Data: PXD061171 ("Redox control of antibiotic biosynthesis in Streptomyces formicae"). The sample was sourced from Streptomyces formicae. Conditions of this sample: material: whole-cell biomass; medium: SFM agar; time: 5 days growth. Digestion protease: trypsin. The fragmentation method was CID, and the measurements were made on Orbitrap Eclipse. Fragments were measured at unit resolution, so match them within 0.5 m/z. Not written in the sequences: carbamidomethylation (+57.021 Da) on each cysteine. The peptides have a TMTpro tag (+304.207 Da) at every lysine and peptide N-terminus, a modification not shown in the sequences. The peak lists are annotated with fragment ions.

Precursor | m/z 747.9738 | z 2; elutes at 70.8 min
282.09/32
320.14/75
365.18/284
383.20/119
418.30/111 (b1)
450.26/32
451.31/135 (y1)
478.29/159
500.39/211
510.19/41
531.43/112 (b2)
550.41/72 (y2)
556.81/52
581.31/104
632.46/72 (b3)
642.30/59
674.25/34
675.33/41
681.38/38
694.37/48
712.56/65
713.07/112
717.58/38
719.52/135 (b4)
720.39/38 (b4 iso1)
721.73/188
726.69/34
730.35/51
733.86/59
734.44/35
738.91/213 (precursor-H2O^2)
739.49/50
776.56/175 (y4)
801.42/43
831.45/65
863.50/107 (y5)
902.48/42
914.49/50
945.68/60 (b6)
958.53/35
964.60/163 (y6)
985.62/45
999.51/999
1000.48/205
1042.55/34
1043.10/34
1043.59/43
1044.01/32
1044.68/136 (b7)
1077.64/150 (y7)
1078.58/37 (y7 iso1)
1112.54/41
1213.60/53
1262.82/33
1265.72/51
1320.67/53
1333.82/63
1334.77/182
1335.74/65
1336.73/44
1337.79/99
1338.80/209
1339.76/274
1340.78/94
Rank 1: LLTSPEVK
Conf.: confident
Other candidates: none in contention
Modified residues: only the fixed ones; Bond coverage: 6 of 7; Precursor neutral mass: 1493.933 Da; Order taken from the database: P5-E6